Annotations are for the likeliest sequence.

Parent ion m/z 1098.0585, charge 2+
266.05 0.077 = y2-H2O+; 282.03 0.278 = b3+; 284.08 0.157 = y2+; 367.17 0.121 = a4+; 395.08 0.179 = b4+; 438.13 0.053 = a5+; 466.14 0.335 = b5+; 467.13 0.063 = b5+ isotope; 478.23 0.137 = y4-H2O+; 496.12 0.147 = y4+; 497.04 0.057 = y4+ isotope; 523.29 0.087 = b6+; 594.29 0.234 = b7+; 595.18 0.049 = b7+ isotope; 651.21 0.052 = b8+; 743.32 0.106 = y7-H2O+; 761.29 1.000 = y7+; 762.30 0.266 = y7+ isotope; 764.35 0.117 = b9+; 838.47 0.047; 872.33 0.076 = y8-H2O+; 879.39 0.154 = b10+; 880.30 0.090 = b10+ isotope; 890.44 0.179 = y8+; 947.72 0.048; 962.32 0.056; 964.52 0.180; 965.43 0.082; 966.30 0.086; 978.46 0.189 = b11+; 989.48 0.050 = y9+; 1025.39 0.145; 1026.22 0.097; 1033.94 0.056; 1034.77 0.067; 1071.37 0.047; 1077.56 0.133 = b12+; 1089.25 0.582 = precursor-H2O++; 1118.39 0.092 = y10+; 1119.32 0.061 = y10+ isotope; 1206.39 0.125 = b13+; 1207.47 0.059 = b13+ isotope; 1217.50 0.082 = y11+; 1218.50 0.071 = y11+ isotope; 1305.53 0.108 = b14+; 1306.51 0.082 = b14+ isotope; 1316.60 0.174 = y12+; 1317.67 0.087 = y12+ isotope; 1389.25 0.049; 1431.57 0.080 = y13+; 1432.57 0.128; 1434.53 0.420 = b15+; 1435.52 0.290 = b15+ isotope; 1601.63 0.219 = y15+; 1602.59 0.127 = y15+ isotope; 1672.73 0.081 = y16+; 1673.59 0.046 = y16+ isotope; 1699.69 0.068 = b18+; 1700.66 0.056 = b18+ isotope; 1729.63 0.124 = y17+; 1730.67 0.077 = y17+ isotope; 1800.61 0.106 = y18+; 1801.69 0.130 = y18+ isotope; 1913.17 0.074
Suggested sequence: SGHLAGAGLDVVEVEPPAPDHK
Probability correct: 0.99
Mass error: +0.3 ppm
Explained intensity: 87%
Precursor neutral mass: 2194.102 Da
Order not fixed by the main ion series: S1-H3, P16-A18, P19-D20, H21-K22

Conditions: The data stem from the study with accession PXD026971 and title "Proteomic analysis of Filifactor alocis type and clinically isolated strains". This sample is of Filifactor alocis origin. Experimental condition: material: cells; medium: fastidious anaerobe agar; time: 3 days; extract: tryptic digest (PreOmics iST). For digestion, trypsin was used. Fragmentation by HCD; spectra measured on Orbitrap Fusion. Fragment masses are of low resolution, good to about 0.5 m/z.